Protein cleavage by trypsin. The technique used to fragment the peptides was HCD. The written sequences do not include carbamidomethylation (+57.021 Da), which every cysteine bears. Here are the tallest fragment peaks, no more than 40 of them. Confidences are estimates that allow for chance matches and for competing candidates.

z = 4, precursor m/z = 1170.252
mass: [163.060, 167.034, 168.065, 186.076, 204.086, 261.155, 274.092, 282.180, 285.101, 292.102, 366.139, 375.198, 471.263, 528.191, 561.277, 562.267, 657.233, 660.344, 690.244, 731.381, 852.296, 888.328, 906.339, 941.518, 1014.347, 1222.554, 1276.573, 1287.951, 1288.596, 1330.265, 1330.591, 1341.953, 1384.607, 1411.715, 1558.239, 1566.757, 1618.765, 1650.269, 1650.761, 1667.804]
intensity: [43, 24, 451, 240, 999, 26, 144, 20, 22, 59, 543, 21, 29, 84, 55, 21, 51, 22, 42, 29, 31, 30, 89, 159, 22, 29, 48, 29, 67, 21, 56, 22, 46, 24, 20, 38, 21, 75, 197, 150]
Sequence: no confident match
Neutral mass: 4676.979 Da